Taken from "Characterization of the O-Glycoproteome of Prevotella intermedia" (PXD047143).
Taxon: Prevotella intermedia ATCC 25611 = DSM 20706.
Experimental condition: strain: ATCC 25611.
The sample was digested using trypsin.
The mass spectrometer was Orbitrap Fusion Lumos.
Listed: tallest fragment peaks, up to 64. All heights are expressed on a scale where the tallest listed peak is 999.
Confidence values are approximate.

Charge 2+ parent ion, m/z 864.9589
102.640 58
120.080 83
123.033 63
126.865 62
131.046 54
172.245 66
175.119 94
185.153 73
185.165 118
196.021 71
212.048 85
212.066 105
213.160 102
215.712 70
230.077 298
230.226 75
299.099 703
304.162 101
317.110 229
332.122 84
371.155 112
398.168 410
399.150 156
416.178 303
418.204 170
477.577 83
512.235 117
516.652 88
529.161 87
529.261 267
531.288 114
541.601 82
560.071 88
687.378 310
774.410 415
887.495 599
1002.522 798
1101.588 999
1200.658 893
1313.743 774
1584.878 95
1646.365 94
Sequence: DNSVLVVDLSGVLNER, 0.99
Formula: C73H125N21O27; Calculated mass: 1727.9054 Da; Explained intensity: 84%; Backbone bonds with an ion: 13 of 15; Residues whose order the peaks leave open: D1-N2, G11-V12
Fragment matches:
102.640 58 unknown
120.080 83 unknown
123.033 63 unknown
126.865 62 unknown
131.046 54 unknown
172.245 66 unknown
175.119 94 y1
185.153 73 unknown
185.165 118 int(VL-CO)
196.021 71 unknown
212.048 85 unknown
212.066 105 b2-H2O
213.160 102 int(VL)
215.712 70 unknown
230.077 298 b2
230.226 75 unknown
299.099 703 b3-H2O
304.162 101 y2
317.110 229 b3
332.122 84 unknown
371.155 112 unknown
398.168 410 b4-H2O
399.150 156 b4-NH3
416.178 303 b4
418.204 170 y3
477.577 83 unknown
512.235 117 b5-NH3
516.652 88 unknown
529.161 87 unknown
529.261 267 b5
531.288 114 y4
541.601 82 unknown
560.071 88 unknown
687.378 310 y6
774.410 415 y7
887.495 599 y8
1002.522 798 y9
1101.588 999 y10
1200.658 893 y11
1313.743 774 y12
1584.878 95 unknown
1646.365 94 unknown